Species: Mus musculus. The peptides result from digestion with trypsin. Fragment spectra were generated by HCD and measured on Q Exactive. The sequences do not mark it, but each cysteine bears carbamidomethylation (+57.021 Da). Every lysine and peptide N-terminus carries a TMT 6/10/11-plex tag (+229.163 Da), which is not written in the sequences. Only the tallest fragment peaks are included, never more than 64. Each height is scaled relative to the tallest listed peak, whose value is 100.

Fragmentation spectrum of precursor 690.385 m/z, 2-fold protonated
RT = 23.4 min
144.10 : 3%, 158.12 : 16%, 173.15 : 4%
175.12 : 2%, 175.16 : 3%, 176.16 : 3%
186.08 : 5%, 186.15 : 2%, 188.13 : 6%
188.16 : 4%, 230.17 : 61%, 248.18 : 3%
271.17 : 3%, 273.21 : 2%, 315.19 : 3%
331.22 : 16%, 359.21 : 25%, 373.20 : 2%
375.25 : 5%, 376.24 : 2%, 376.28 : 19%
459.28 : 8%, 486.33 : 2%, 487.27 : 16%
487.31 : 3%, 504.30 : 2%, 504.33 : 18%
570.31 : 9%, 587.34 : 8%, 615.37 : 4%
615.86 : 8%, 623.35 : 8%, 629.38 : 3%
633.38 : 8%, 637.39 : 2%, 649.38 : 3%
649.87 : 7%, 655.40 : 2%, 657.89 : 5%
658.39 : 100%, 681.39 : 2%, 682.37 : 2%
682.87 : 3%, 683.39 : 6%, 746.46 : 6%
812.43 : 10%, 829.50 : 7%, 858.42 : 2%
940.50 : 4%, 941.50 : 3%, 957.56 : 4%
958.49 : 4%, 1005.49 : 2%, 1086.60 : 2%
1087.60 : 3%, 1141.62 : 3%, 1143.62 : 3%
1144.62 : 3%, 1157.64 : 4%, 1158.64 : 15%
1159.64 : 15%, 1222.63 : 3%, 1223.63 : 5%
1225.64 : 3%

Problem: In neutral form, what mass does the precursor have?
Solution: 1378.755 Da, found by subtracting 1.00728 from the m/z and multiplying the difference by 2.

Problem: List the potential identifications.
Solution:
1) EQM(ox)LEQK - firm, 99%

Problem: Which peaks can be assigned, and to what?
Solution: precursor-CH4SO++ = 658.39, cleaved tag = 230.17, b1 = 359.21, y1 = 376.28, y2 = 504.33, a1 = 331.22, b2 = 487.27, b5-CH4SO = 812.43, b3-CH4SO = 570.31, y3 = 633.38, a2 = 459.28, y5-CH4SO = 829.50, y4 = 746.46, b4-CH4SO = 683.39, y6-CH4SO = 957.56, y3-H2O = 615.37, y2-NH3 = 487.31, b5-H2O = 858.42, y2-H2O = 486.33